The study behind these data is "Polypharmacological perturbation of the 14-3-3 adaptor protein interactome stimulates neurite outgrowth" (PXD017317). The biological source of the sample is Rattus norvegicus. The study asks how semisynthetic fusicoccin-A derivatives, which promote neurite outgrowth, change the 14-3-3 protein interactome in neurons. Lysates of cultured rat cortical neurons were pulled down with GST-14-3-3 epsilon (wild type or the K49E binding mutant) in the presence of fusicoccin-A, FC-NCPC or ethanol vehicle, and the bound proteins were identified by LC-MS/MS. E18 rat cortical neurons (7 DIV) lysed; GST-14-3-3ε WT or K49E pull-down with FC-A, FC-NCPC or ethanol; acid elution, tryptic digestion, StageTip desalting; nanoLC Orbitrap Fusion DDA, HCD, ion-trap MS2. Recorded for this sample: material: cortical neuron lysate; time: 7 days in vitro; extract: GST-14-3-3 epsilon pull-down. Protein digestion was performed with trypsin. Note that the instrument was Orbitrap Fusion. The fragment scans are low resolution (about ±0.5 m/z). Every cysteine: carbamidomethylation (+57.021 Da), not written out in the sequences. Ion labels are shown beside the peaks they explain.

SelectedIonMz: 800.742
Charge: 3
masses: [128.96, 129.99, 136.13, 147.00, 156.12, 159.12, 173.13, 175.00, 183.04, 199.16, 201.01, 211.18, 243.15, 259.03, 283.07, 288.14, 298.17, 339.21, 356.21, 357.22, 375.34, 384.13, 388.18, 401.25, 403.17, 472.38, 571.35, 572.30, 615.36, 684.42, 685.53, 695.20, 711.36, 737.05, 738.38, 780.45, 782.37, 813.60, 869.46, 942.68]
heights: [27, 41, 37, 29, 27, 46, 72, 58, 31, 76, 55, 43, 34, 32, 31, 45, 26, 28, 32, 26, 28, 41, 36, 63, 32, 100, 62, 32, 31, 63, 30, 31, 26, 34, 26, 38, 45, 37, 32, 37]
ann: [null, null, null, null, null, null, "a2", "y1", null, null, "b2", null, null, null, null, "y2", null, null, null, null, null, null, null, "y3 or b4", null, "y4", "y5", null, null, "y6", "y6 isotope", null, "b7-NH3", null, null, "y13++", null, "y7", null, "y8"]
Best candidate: SLLSNVNIEDDEEEELVAIIR
Confidence in the match: confident
Lower-ranked matches: nothing close
Mods: none
Formula: C102H170N26O40
Protein match: Calmodulin-regulated spectrin-associated protein 1 (Camsap1, D3Z8E6)
Protein positions: 547-567
Protein's organism: Rattus norvegicus